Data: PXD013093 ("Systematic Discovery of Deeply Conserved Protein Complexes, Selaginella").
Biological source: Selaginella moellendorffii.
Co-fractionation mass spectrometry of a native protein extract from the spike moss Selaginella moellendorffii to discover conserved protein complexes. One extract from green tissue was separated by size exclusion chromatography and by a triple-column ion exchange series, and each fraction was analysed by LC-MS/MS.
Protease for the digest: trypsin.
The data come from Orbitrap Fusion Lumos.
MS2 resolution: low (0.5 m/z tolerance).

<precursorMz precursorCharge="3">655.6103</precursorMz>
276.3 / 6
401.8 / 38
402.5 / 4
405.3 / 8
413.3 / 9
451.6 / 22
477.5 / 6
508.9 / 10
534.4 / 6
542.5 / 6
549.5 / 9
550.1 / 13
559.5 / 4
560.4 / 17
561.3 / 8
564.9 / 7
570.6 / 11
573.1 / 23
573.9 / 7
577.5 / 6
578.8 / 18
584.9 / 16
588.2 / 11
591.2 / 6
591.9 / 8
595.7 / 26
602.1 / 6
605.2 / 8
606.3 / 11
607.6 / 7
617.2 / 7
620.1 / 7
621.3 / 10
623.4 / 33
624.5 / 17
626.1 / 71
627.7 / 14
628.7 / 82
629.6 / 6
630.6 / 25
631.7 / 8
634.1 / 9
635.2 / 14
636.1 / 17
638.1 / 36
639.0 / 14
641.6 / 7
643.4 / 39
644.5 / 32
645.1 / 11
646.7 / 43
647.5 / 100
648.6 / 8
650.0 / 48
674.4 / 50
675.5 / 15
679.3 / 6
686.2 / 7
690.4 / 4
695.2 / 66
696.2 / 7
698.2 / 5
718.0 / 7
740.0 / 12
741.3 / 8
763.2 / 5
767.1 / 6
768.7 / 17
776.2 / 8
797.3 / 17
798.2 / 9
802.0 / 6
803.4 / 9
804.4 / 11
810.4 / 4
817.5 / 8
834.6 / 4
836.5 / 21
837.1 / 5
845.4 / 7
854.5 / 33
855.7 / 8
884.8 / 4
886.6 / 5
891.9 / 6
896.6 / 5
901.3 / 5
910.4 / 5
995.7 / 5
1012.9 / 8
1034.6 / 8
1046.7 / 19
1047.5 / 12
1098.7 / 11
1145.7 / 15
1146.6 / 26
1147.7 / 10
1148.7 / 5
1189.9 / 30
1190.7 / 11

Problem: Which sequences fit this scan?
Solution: QEDGM(ox)EDQDVKPGDETR 99%

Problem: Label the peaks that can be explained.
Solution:
276.3 → y2+
405.3 → y3+
674.4 → y6+
401.8 → y7++
901.3 → y8+
451.6 → y8++
508.9 → y9++
630.6 → y11++
768.7 → y13++
797.3 → y14++
854.5 → y15++
646.7 → b11++
836.5 → b15-H2O++
573.1 → y10++ or b10-H2O++
695.2 → y12++ or b12++
650.0 → precursor-H2O+++
675.5 → y6+ iso1

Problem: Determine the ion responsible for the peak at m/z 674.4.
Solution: m/z 674.4 is y6+: the last 6 residues (PGDETR), charge 1+.